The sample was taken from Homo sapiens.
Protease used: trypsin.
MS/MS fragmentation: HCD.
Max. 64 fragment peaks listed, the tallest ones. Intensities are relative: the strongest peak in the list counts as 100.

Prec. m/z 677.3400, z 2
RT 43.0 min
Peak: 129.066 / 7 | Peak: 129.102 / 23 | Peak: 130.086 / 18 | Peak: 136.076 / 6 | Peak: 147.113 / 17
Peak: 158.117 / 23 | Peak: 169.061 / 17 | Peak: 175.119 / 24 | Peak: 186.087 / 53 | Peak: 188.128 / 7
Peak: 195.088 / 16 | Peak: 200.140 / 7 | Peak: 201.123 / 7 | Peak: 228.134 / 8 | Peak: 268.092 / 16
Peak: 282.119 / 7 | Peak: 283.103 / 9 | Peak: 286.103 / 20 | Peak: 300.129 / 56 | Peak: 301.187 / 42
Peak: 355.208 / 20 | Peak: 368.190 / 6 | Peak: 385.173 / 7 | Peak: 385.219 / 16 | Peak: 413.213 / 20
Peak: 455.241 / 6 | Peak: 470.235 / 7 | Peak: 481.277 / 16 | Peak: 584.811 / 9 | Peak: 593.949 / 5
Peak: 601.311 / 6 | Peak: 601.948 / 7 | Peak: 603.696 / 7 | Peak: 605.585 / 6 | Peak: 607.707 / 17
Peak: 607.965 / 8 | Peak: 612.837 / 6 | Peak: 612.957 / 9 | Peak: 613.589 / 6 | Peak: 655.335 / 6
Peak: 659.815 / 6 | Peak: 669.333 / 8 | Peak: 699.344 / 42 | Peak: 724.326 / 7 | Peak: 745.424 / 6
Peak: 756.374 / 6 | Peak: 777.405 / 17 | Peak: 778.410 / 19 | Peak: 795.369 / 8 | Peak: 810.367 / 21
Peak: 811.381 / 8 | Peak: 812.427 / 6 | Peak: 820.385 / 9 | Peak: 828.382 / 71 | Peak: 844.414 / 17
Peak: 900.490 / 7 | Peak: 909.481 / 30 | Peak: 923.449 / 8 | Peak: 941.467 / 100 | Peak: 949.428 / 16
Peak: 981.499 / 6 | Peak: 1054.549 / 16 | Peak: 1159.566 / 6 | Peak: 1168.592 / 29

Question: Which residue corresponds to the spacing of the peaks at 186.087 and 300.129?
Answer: Delta = 114.042; match: asparagine (N) (residue mass 114.043).

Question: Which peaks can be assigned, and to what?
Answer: 147.113 y1, 355.208 y3, 470.235 y4, 699.344 y6, 828.382 y7, 941.467 y8, 1054.549 y9, 1168.592 y10, 186.087 b2, 300.129 b3, 413.213 b4, 655.335 b6, 129.102 y1-H2O, 130.086 y1-NH3, 200.140 y2-H2O, 201.123 y2-NH3, 810.367 y7-H2O, 923.449 y8-H2O, 169.061 b2-NH3, 282.119 b3-H2O, 283.103 b3-NH3, 385.219 a4, 228.134 internal NL

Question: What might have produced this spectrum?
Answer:
  GQNLLQ[+0.9840]TQDHAK (prob. 99%)

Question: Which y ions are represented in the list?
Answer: y1, y3, y4, y6, y7, y8, y9 and y10.

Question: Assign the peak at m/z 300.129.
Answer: The ion observed at m/z 300.129 is b3. It represents the first 3 residues (GQN), charge 1+.

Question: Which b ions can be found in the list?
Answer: b2, b3, b4 and b6.